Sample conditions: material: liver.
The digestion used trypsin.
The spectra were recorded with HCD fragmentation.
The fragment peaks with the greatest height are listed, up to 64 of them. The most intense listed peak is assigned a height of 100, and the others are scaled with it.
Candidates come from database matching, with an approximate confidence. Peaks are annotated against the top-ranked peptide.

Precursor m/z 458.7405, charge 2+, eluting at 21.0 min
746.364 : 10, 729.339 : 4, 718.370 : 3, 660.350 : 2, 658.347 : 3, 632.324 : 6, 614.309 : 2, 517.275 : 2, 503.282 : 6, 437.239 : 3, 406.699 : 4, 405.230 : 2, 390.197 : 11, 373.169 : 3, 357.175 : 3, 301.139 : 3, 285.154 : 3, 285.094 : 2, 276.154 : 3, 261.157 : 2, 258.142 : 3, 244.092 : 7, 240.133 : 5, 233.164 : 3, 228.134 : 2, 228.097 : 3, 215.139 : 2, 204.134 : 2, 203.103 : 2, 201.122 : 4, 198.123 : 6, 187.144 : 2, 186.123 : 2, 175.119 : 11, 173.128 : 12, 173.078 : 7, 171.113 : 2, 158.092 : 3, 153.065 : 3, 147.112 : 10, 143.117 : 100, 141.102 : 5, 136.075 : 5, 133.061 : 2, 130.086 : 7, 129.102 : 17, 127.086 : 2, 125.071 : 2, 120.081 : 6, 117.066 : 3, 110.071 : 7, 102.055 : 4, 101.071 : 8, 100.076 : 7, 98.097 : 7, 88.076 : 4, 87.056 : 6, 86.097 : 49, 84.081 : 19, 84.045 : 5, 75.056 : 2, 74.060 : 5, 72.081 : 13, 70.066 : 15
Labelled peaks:
147.11 y1 +K
276.15 y2 +E
390.20 y3 +N
503.28 y4 +I
632.32 y5 +E
746.36 y6 +N
171.11 b1 +[+57.0215]-L
285.15 b2 +N
129.10 y1-H2O
130.09 y1-NH3
258.14 y2-H2O
373.17 y3-NH3
614.31 y5-H2O
729.34 y6-NH3
143.12 a1
228.13 IN internal
244.09 NE internal
357.18 NEI internal
84.05 immonium E-H2O
84.08 immonium K-NH3
86.10 immonium L/I
87.06 immonium N
102.06 immonium E
Possible sequences:
  [+57.0215]-LNEINEK (0.90)
Molecular formula: C38H65N11O15
Calculated monoisotopic mass: 915.4662 Da
Bonds covered: 6 of 6
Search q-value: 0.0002